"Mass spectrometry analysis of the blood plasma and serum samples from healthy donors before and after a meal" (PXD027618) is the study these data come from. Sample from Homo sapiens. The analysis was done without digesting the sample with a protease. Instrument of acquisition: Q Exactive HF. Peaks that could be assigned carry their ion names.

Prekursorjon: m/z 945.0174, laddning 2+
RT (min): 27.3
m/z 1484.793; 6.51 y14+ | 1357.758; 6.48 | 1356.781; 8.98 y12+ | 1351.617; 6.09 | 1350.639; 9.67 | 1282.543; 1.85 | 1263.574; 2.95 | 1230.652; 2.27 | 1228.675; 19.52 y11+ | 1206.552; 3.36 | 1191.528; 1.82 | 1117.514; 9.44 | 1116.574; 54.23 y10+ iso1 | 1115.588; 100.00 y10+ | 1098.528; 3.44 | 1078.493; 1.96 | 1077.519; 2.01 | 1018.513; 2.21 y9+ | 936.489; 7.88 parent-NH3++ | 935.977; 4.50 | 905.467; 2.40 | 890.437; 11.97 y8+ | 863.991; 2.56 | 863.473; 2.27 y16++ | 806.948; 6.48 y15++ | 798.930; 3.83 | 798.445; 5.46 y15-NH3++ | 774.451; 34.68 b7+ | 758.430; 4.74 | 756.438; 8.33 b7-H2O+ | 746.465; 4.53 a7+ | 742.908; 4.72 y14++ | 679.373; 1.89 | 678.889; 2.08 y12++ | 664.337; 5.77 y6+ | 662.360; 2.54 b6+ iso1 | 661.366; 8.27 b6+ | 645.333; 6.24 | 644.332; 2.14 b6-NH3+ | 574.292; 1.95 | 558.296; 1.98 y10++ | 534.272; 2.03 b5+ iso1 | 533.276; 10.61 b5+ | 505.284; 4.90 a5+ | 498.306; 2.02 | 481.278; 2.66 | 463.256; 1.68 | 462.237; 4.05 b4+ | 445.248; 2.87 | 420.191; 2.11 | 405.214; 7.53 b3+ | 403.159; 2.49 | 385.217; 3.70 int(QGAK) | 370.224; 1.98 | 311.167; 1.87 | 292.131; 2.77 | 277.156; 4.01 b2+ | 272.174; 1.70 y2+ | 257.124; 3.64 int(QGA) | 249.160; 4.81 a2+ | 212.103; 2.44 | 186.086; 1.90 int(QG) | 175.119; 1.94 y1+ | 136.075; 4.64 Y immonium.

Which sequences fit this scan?
  YLQGAKIPKPEASFSPR [secure]

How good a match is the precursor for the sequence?
Error -0.2 ppm vs. calculated m/z 945.0176.

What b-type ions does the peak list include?
b2, b3, b4, b5, b6 and b7.

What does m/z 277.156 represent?
At m/z 277.156 the ion is b2+, which denotes the first 2 residues (YL), charge 1+.

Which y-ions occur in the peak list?
y1, y2, y6, y8, y9, y10, y11, y12, y14, y15 and y16.